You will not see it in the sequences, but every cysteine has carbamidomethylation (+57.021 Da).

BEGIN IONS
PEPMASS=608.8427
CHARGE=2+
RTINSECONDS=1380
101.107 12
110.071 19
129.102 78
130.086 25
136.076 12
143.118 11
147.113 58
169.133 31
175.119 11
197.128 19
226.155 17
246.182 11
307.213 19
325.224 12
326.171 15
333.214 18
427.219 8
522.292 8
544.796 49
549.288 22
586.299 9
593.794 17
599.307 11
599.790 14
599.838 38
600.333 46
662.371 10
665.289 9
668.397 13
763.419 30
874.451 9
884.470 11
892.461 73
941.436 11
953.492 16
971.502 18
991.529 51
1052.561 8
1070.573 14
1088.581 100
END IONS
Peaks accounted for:
147.113	y1 +K
246.182	y2 +V
333.214	y3 +S
549.288	y5 +SE
662.371	y6 +I
763.419	y7 +T
892.461	y8 +E
991.529	y9 +V
1088.581	y10 +P
544.796	y10(2+)
226.155	b2 +KP
325.224	b3 +V
668.397	b6 +ETI
884.470	b8 +SE
971.502	b9 +S
1070.573	b10 +V
129.102	y1-18
130.086	y1-17
874.451	y8-18
307.213	b3-18
953.492	b9-18
1052.561	b10-18
101.107	a1
599.838	precursor-18(2+)
600.333	precursor-17(2+)
169.133	internal PV-28
197.128	internal PV
326.171	internal PVE
427.219	internal PVET
Candidate: KPVETISESVK
Assignment confidence: high
Mass error: -0.2 ppm | Bonds covered: 9 of 10 | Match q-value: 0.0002 | Specificity: one end was not made by the enzyme | Residues whose order the peaks leave open: S7-E8

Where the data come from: Sample origin: Prevotella intermedia ATCC 25611 = DSM 20706. Sample details: strain: ATCC 25611; medium: brain-heart infusion and tryptic soy broth with hemin, vitamin K and cysteine; time: 24 h growth. For digestion, trypsin was used. Instrument of acquisition: Orbitrap Fusion Lumos.